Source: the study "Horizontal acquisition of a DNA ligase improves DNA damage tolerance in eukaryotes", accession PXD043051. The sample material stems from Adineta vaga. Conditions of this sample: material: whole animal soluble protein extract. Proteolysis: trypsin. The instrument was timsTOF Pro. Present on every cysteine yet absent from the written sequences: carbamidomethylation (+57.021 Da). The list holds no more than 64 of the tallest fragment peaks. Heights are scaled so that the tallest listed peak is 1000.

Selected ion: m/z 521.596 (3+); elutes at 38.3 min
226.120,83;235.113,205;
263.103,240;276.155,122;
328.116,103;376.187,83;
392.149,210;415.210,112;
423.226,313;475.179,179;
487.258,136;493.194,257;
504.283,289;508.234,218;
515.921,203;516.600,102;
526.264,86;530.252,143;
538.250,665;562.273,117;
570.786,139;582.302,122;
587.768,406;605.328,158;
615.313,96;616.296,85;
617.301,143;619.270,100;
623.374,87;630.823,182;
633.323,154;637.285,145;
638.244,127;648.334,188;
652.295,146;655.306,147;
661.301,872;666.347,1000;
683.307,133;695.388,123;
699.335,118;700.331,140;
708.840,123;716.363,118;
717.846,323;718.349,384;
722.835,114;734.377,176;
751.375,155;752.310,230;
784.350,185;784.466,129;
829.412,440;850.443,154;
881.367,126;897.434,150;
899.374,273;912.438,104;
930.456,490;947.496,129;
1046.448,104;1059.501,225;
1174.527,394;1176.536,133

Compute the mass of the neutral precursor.
By the relation M = (m/z − 1.00728) × 3, M is 1561.766 Da.

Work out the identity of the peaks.
276.155 y2 +EK; 423.226 y3 +F; 538.250 y4 +D; 666.347 y5 +K; 829.412 y6 +Y; 415.210 y6++; 930.456 y7 +T; 1059.501 y8 +E; 530.252 y8++; 1174.527 y9 +D; 587.768 y9++; 661.301 y10++ +F; 717.846 y11++ +I; 504.283 b4; 633.323 b5 +E; 734.377 b6 +T; 897.434 b7 +Y; 570.786 b9++ +KD; 708.840 b11++ +FE; 648.334 y5-H2O; 912.438 y7-H2O; 652.295 y10-H2O++; 487.258 b4-NH3; 615.313 b5-H2O; 616.296 b5-NH3; 716.363 b6-H2O; 562.273 b9-NH3++; 700.331 b11-NH3++; 605.328 a5; 515.921 p-NH3+++; 263.103 int. FD; 376.187 int. IFD; 392.149 int. FDE; 493.194 int. FDET; 718.349 y11++ isotope

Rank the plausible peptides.
KIFDETYKDFEK
Certainty: 0.99